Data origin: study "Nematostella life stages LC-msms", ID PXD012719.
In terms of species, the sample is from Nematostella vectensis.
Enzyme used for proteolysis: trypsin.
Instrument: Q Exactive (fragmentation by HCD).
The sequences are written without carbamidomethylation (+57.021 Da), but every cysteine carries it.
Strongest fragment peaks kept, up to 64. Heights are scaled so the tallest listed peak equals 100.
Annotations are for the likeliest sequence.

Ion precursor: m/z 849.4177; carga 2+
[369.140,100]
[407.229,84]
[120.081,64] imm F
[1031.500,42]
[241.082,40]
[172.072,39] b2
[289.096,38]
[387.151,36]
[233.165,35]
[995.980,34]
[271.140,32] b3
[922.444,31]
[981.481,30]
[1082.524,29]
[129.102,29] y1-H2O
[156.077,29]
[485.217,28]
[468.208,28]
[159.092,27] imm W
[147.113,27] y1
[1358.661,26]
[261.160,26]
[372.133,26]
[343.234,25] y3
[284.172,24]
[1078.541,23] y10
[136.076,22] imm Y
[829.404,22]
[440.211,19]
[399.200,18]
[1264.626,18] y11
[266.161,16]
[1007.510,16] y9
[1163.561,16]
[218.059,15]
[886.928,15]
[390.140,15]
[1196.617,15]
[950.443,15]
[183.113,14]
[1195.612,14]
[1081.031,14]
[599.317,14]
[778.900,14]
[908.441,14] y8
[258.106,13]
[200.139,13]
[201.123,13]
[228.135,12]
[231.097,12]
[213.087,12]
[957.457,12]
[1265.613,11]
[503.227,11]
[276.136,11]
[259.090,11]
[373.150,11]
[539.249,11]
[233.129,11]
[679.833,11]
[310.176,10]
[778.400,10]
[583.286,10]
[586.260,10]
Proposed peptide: GNVYWAVDESSFPVK
Confidence in the match: probable, 90%
Competing matches: -
Modified residues: none; Mass error: +6.6 ppm; Protein's organism: Nematostella vectensis; Measured neutral mass: 1696.821 Da; Stretches of unproven order: G1-N2, D8-F12, P13-V14